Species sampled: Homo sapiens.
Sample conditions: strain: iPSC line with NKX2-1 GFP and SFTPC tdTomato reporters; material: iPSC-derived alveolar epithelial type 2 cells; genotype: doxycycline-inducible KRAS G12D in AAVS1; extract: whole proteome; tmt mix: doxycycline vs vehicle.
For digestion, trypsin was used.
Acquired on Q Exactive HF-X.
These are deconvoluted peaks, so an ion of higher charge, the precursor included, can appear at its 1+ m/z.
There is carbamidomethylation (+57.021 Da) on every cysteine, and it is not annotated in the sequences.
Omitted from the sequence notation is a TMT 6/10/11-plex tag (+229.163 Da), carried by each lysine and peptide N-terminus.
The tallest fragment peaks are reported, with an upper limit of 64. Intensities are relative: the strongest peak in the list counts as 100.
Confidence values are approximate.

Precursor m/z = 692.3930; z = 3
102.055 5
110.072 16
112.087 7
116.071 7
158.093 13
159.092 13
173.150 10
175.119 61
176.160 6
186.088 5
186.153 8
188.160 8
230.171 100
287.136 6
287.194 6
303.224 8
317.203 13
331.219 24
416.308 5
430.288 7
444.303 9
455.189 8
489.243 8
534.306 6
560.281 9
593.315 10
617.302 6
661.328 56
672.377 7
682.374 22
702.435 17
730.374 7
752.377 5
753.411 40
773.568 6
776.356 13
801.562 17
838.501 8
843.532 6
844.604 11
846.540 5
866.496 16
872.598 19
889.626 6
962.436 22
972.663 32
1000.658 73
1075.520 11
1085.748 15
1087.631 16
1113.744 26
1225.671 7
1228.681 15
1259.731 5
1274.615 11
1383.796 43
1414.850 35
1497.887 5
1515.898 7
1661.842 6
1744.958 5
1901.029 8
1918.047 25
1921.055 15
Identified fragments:
ion	m/z
y1	175.119
y4	489.243
y5	560.281
y6	661.328
y7	776.356
y8	962.436
y9	1075.520
y11	1274.615
y13	1744.958
b1	331.219
b2	444.303
b3	801.562
b4	872.598
b5	1000.658
b6	1113.744
b8	1414.850
b9	1515.898
y1-NH3	158.093
y2-NH3	287.136
b9-H2O	1497.887
a1	303.224
a2	416.308
a3	773.568
a4	844.604
a5	972.663
a6	1085.748
internal GQ	186.088
imm E	102.055
imm R-NH3	112.087
imm W	159.092
intact tag	230.171
Proposed sequence: TIKAQIWDTAGQER [firm, 99%]
Mods: only the fixed ones | Molecular formula: C86[13C]8H153N23[15N]2O27 | Calculated mass: 2074.1577 Da | Explained intensity: 62% | Bonds covered: 11 of 13 | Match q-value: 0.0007 | Neutral mass: 2074.157 Da | Residues the ladder does not order: G11-E13